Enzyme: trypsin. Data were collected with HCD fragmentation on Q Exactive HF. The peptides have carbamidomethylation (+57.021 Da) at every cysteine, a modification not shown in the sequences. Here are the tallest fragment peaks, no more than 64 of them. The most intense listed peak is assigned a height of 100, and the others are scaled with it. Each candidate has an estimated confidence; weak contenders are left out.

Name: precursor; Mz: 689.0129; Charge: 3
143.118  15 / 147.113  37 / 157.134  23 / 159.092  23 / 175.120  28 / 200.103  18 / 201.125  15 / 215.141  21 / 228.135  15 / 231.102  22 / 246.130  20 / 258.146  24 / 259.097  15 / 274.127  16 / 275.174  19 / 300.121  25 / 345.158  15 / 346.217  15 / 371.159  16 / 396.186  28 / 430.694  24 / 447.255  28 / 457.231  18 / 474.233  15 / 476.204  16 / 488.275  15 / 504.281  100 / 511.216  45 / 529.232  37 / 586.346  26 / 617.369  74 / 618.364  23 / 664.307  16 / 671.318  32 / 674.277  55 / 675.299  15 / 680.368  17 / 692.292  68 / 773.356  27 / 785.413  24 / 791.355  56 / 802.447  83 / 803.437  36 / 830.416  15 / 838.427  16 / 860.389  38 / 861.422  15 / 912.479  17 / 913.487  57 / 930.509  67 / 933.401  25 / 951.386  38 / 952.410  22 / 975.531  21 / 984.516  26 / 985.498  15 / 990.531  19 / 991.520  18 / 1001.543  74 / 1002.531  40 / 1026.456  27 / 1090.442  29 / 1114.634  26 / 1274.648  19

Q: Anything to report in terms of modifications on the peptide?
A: No modification to report.

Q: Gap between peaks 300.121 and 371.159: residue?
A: The observed gap, 71.038, agrees with the residue mass of alanine (A), 71.037.

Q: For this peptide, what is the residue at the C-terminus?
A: K, lysine.

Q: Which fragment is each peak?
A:
y1 +K 147.113
y2 +Q 275.174
y3 +A 346.217
y4 +T 447.255
y5 +G 504.281
y6 +L 617.369
y8 +NA 802.447
y9 +Q 930.509
y10 +A 1001.543
y11 +L 1114.634
y12 +C 1274.648
b3 +PSD 300.121
b4 +A 371.159
b6 +GT 529.232
b7 +Y 692.292
b8 +V 791.355
b9 +C 951.386
y2-NH3 258.146
y8-NH3 785.413
y9-H2O 912.479
y9-NH3 913.487
y10-NH3 984.516
b6-H2O 511.216
b7-H2O 674.277
b8-H2O 773.356
b9-H2O 933.401
internal AQ 200.103

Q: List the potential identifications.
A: PSDAGTYVCLAQNALGTAQK 0.99